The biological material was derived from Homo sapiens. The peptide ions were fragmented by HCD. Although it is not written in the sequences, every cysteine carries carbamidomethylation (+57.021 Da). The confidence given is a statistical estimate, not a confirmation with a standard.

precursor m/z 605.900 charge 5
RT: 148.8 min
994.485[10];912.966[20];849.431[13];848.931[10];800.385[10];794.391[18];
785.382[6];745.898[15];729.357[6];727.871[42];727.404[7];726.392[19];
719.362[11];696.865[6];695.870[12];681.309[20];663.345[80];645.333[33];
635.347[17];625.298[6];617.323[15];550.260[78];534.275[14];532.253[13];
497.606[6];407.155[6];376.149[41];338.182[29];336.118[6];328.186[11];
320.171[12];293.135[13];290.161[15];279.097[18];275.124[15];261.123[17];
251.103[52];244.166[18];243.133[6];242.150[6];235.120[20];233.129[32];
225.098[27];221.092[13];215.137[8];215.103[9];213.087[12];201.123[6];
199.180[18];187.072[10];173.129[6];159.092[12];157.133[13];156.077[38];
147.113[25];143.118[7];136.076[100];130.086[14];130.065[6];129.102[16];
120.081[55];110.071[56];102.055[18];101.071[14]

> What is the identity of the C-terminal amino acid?
It is histidine (H).

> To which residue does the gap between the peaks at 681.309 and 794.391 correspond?
Peak-to-peak difference 113.082; matches leucine or isoleucine (L/I), residue mass 113.084.

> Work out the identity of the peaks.
156.077 y1+ +H; 293.135 y2+ +H; 136.076 y3+++ +L; 534.275 y4+ +Q; 681.309 y5+ +M(ox); 794.391 y6+ +I; 727.871 y12++; 848.931 y14++ +LE; 912.966 y16++ +GA; 994.485 y17++ +Y; 225.098 b2+ +HS; 338.182 b3+ +L; 550.260 b5+ +PD; 663.345 b6+ +L; 275.124 y2-H2O+; 695.870 y12-CH4SO++; 719.362 y12-NH3++; 320.171 b3-H2O+; 532.253 b5-H2O+; 645.333 b6-H2O+; 635.347 a6+; 173.129 internal SL-CO; 201.123 internal SL; 213.087 internal PD; 215.137 internal LE-CO; 221.092 internal YG; 233.129 internal PY-CO; 235.120 internal PH; 242.150 internal QI; 243.133 internal LE; 251.103 internal YD-CO; 261.123 internal PY; 279.097 internal YD; 336.118 internal DYG; 376.149 internal PYD; 407.155 internal DYGA; 101.071 imm. Q; 102.055 imm. E; 110.071 imm. H; 849.431 y14++ isotope

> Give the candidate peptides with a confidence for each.
HSLPDLPYDYGALEPHINAQIM(ox)QLHH
P(correct): 0.99

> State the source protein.
Superoxide dismutase [Mn], mitochondrial (SOD2, P04179), residues 26 to 51.

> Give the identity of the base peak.
At m/z 136.076: y3+++, corresponding to the last 3 residues (LHH), charge 3+.

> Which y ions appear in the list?
y1, y2, y3, y4, y5, y6, y12, y14, y16 and y17.

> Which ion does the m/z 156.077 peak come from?
The peak at m/z 156.077 is assigned to y1+, which represents the last residue (H), charge 1+.